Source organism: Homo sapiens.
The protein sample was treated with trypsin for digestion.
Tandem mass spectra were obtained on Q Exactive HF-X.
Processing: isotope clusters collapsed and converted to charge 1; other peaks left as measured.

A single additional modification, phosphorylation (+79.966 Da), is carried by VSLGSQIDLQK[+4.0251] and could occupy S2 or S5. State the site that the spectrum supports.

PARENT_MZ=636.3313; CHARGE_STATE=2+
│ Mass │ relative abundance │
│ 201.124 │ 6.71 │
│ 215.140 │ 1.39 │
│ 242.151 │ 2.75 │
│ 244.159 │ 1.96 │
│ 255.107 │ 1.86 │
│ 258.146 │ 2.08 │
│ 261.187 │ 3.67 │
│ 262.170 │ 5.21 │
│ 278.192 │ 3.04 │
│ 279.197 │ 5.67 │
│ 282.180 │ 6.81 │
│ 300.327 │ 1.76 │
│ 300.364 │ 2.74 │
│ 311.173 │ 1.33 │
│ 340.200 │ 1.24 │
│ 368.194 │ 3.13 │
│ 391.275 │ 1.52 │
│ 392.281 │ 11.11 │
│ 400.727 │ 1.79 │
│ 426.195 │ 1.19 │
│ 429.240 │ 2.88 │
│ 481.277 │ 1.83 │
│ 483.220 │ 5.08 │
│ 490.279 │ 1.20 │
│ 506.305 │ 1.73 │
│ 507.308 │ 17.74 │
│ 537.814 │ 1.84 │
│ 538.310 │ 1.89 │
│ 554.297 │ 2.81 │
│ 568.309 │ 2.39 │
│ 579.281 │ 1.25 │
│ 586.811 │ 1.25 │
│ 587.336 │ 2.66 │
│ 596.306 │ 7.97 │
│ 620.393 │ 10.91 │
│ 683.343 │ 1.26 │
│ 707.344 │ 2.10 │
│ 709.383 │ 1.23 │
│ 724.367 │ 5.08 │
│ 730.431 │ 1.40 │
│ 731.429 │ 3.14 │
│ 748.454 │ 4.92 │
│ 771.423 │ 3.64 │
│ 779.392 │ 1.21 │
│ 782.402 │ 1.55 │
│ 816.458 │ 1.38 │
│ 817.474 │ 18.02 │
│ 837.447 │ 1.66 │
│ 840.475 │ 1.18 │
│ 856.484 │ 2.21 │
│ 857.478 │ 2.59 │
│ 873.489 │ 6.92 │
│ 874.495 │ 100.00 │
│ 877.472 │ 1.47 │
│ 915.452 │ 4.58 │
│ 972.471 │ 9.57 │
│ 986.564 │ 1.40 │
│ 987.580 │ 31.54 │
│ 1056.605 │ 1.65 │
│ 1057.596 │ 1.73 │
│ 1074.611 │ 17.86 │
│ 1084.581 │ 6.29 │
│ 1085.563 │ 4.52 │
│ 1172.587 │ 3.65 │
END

It is S5, and not S2, that fits y7 at 915.452, y8 at 972.471 and y9 at 1085.563. The modified residue is S5: VSLGS[+79.9663]QIDLQK[+4.0251].

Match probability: 99%
Peaks accounted for: {"y2": 279.197, "y3": 392.281, "y4": 507.308, "y5": 620.393, "y6": 748.454, "y7": 915.452, "y8": 972.471, "y9": 1085.563, "y10": 1172.587, "y2-H2O": 261.187, "y2-NH3": 262.170, "y4-NH3": 490.279, "y6-NH3": 731.429, "y7-H3PO4": 817.474, "y8-H3PO4": 874.495, "y9-H3PO4": 987.580, "y10-H3PO4": 1074.611, "y10-H3PO4++": 537.814, "b3-H2O": 282.180, "b6-H3PO4": 554.297, "b8-H3PO4": 782.402, "internal SL": 201.124, "internal QI": 242.151, "internal SLG": 258.146}